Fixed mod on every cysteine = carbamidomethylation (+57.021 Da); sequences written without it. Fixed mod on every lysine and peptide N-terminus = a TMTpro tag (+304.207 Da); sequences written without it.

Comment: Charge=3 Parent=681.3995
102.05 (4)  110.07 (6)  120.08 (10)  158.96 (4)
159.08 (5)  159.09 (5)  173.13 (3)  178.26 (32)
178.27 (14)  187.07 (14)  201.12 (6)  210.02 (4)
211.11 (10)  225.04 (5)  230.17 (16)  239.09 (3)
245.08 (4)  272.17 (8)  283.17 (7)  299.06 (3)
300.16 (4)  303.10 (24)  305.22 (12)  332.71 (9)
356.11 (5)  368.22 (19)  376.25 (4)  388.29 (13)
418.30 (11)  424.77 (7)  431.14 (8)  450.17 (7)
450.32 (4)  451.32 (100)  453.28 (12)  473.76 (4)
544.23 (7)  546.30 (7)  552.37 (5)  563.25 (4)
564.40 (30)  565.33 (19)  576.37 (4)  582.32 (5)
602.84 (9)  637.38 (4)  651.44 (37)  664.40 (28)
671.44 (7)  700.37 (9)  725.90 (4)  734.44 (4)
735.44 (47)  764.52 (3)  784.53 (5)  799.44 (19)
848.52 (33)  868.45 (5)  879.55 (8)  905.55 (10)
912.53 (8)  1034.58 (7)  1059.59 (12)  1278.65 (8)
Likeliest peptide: IM[+15.9949]VALGEEDLSIK
How sure: secure
Alternatives: none close
Mods: oxidation on M2; Theoretical neutral mass: 2041.1626 Da; Mass error: +6.9 ppm; Intensity explained: 54%; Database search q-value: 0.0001; Protein match: [Pyruvate dehydrogenase (acetyl-transferring)] kinase isozyme 2, mitochondrial (Pdk2, Q9JK42); Species: Mus musculus; Measured neutral mass: 2041.177 Da; Stretches of unproven order: none
Fragment annotation: 451.32 [y1], 564.40 [y2], 651.44 [y3], 764.52 [y4], 879.55 [y5], 418.30 [b1], 565.33 [b2], 664.40 [b3], 735.44 [b4], 848.52 [b5], 905.55 [b6], 1034.58 [b7], 1278.65 [b9], 671.44 [b4-CH4SO], 159.08 [GE-CO internal], 173.13 [LS-CO internal], 187.07 [GE internal], 201.12 [LS internal], 245.08 [ED internal], 300.16 [LGE internal], 431.14 [GEED internal], 102.05 [Imm-E], 305.22 [tag ion]

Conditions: The sample comes from Mus musculus. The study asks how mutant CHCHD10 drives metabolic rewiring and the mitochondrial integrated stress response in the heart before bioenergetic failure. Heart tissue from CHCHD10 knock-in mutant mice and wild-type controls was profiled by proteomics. Experimental condition: material: heart. Proteolysis: trypsin. Mass spectrometer: Orbitrap Fusion Lumos. Fragmentation method: HCD.